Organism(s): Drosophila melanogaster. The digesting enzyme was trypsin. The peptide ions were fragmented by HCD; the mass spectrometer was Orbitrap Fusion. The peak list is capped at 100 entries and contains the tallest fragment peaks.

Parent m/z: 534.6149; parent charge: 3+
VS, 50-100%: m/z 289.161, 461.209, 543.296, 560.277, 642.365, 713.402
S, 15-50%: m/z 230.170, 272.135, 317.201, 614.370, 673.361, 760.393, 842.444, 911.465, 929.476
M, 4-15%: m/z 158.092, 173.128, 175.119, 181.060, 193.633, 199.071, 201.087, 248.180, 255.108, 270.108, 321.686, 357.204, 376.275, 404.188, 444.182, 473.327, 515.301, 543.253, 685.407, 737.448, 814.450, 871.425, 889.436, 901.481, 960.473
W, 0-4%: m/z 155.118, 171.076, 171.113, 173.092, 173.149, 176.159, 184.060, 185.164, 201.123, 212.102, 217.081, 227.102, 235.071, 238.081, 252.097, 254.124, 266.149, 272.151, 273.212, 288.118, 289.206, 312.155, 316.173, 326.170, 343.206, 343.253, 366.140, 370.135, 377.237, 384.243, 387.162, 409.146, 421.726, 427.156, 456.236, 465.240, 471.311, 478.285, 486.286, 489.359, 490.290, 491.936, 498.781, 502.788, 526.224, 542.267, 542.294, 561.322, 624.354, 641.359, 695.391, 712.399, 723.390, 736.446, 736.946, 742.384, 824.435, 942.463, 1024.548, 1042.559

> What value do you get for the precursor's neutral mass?
Neutral mass = 3 × (m/z − 1.00728) = 1600.823 Da.

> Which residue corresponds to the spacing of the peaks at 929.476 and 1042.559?
For a gap of 113.083, the match is leucine or isoleucine (L/I), with residue mass 113.084.

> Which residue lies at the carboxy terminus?
Residue: arginine (R).

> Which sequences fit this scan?
(+229.16)-SPEVAESIVGDNR, probability 99%

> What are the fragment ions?
y1-17 (158.092); internal-VA (171.113); internal-AE-28 (173.092); internal-SI-28 (173.128); y1 (175.119); internal-ES-18 (199.071); internal-AE (201.087); internal-SI (201.123); internal-ES (217.081); internal-PE (227.102); cleaved tag (230.170); internal-AES-18 (270.108); y2-17 (272.135); internal-AES (288.118); y2 (289.161); a1 (289.206); b1 (317.201); internal-PEV (326.170); y3-17 (387.162); y3 (404.188); y4-17 (444.182); y4 (461.209); a3 (515.301); y5-18 (542.267); y5-17 (543.253); b3 (543.296); y5 (560.277); a4 (614.370); b4-18 (624.354); b4 (642.365); y6 (673.361); a5 (685.407); b5-18 (695.391); b5 (713.402); y7-18 (742.384); y7 (760.393); a6 (814.450); b6-18 (824.435); b6 (842.444); y8-18 (871.425); y8 (889.436); a7 (901.481); b7-18 (911.465); b7 (929.476); y9-18 (942.463); y9 (960.473); b8-18 (1024.548); b8 (1042.559)

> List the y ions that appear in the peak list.
y1, y2, y3, y4, y5, y6, y7, y8 and y9.

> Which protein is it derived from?
Alpha-tubulin N-acetyltransferase 1 (Atat, Q9VSY4), residues 358 to 370.

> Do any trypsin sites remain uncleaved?
No site was missed.